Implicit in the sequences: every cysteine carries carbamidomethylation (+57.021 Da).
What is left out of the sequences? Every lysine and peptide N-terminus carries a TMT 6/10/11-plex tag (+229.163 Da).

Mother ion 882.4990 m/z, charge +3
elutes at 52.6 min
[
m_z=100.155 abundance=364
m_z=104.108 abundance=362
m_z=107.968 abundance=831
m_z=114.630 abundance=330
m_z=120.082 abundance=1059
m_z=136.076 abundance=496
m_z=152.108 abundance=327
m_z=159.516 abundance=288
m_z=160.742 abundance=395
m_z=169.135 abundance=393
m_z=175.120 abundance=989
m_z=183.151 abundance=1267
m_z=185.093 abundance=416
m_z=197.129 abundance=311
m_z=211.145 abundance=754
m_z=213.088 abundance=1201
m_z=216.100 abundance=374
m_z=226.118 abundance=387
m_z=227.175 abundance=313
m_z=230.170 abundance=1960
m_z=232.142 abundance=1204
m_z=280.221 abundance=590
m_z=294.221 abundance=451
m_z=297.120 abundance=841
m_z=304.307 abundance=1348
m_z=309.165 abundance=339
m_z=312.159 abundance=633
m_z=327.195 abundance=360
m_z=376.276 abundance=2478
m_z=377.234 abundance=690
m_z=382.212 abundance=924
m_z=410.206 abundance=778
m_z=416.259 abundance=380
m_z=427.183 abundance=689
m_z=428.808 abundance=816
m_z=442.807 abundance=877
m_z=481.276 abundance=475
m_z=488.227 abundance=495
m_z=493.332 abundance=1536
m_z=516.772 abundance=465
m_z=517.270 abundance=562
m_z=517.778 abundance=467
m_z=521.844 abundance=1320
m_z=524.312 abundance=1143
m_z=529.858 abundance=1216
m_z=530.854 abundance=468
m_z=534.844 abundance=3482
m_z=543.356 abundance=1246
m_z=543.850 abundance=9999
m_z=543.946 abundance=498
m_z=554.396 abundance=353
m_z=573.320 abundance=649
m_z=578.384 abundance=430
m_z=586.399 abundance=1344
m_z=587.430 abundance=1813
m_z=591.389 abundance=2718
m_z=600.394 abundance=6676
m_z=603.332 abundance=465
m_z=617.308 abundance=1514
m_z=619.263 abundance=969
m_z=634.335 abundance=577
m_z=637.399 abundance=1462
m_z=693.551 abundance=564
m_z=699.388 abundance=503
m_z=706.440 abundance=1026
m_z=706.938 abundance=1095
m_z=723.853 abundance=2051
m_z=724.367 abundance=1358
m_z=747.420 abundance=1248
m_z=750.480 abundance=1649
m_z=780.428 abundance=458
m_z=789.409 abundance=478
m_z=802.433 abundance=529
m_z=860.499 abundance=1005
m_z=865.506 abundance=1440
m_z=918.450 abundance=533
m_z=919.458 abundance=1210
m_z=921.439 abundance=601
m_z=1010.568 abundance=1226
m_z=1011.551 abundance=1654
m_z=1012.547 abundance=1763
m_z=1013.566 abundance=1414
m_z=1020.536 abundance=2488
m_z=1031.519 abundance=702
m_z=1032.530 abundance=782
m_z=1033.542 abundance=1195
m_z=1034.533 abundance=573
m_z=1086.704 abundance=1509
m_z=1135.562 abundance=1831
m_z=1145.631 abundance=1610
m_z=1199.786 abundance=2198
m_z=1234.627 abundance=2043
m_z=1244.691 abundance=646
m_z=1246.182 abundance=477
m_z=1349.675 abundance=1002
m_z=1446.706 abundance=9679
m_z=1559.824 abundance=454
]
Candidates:
  KPTVTTIPDVDCLLW[+31.9898]AIGR | probable
Molecular formula: C113[13C]8H199N27[15N]2O34S
Precursor mass error: +3.3 ppm
Matched intensity: 57%
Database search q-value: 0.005
From protein: Glutathione reductase (Gsr, P70619)
Residues: 219-237
Protein's organism: Rattus norvegicus
Peak annotations: 543.85 b6²⁺; 1446.71 y12; 600.39 b7²⁺; 534.84 b6-H2O²⁺; 591.39 b7-H2O²⁺; 1020.54 y8; 1199.79 b7; 723.85 y12²⁺; 1234.63 y10; 230.17 cleaved tag; 1135.56 y9; 587.43 b1; 493.33 b5²⁺; 617.31 y5-NH3; 1086.70 b6; 183.15 internal IP-CO; 747.42 y6; 232.14 y2; 213.09 internal PD; 706.94 b9²⁺ 13C; 706.44 b9²⁺; 860.50 y7; 1349.68 y11; 175.12 y1; 442.81 b4²⁺; 211.15 internal IP; 427.18 internal PDVD; 312.16 internal PDV; 634.34 y5; 1559.82 y13; 294.22 b1²⁺; 185.09 internal PD-CO; 416.26 y4; 227.18 internal LL

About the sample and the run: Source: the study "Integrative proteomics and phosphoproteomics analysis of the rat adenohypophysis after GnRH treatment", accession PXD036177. Species: Rattus norvegicus. Sample conditions: material: adenohypophysis; multiplexed conditions: negative control and GnRH (gonadorelin) treated. Digestion enzyme: trypsin. Fragmentation: HCD; instrument: Q Exactive HF.